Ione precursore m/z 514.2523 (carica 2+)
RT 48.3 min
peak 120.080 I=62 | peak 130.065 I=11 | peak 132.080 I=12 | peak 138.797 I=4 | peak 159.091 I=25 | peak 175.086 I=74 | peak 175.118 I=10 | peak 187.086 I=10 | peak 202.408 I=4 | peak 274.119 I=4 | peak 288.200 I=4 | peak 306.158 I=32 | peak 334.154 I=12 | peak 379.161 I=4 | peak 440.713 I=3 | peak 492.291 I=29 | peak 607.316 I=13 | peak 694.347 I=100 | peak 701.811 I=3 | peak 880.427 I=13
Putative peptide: FWSDGFLR
Estimated confidence: 0.99
PTMs: none
Calculated monoisotopic mass: 1026.4923 Da
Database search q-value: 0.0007
Organism: Caenorhabditis elegans
Observed mass: 1026.490 Da
Interpreted peaks: immonium F = 120.080, immonium W = 159.091, y(1) = 175.118, int WS = 274.119, y(2) = 288.200, a(2) = 306.158, b(2) = 334.154, y(7)²⁺ = 440.713, y(4) = 492.291, y(5) = 607.316, y(6) = 694.347, y(7) = 880.427

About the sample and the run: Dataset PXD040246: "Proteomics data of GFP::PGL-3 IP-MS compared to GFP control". The material is from Caenorhabditis elegans. The sample: material: embryos; treatment: heat stress (26 °C); extract: GFP-Trap immunoprecipitation. Digestion: trypsin. Fragment spectra were generated by HCD and measured on Orbitrap Exploris 480.